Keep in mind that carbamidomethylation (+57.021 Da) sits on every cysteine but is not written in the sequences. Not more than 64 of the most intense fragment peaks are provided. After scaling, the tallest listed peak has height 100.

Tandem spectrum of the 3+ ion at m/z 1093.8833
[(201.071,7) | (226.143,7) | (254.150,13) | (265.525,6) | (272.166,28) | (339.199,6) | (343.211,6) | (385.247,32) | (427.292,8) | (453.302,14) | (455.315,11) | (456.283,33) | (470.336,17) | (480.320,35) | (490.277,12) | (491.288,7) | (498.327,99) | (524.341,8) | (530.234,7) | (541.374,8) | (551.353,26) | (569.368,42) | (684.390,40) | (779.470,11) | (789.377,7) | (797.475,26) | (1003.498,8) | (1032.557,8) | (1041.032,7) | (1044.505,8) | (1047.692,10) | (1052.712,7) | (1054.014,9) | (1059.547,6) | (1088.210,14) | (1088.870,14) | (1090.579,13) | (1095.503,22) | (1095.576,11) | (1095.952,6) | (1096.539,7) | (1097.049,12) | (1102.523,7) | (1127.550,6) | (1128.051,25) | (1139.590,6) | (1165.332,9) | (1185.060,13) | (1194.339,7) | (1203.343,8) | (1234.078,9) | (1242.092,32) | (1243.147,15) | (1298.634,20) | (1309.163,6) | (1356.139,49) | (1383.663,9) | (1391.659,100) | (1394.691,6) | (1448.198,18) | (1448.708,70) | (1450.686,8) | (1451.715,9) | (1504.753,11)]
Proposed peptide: ATVLLADINDFSAVNDVYKQYFQSSFPAR 90%
Monoisotopic mass: 3278.6248 Da
Precursor error: +1.0 ppm
Explained intensity: 59%
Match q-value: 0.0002
Order not fixed by the main ion series: A1-V3, S12-Q20, Y21-S25, P27-R29
Labelled peaks: 1391.659 -> y24 2+ | 498.327 -> b5 | 1356.139 -> y23 2+ | 569.368 -> b6 | 684.390 -> b7 | 480.320 -> b5-H2O | 1242.092 -> y21 2+ | 385.247 -> b4 | 797.475 -> b8 | 551.353 -> b6-H2O | 1298.634 -> y22 2+ | 1448.198 -> y25 2+ | 470.336 -> a5 | 1088.210 -> parent-NH3 3+ | 254.150 -> b3-H2O | 1185.060 -> y20 2+ | 490.277 -> y4 | 779.470 -> b8-H2O | 1504.753 -> y26 2+ | 1054.014 -> y18 2+ | 427.292 -> internal TVLL | 1003.498 -> y26 3+ | 541.374 -> a6 | 1102.523 -> y9 | 343.211 -> y3 | 1127.550 -> y19 2+

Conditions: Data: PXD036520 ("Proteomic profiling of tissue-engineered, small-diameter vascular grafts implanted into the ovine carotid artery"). Sampled organism(s): Ovis aries. The enzyme used for digestion was trypsin. MS instrument: timsTOF Pro.